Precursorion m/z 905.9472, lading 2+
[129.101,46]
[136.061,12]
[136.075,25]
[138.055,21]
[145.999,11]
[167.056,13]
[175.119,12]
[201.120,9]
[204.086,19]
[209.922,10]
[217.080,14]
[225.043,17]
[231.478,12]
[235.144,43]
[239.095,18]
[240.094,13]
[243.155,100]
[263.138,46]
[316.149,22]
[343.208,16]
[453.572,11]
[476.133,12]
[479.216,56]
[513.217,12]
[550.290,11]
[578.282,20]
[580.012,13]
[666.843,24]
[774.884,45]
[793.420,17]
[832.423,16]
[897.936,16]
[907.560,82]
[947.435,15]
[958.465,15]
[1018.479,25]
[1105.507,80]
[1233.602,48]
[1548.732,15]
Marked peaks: y8 (947.435), y9 (1018.479), y10 (1105.507), y11 (1233.602), y12^2+ (666.843), y14 (1548.732), y14^2+ (774.884), b2 (263.138), b4 (479.216), b5 (578.282), b7 (793.420), b15^2+ (832.423), a2 (235.144), a5 (550.290), int(TD) (217.080), int(VTD) (316.149), imm(Y) (136.075)
Peptide matches:
* YVTDVKSASERPSKDE	90%
Matched intensity: 51%; Measured neutral mass: 1809.880 Da

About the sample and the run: This one is from Homo sapiens. HLA class II DQB1*06:03:DQA1*01:03 proteins were purified from two EBV-transformed B cell lines and their bound peptides were identified by LC-MS/MS. The question is which HLA class I derived peptides are presented, in a line strongly reactive to a patient serum versus a weakly reactive one. Sample conditions: material: EBV-transformed B cell line, HLA-DQ peptidome. Undigested sample; no protease applied. The instrument was Q Exactive, and the fragmentation method was HCD.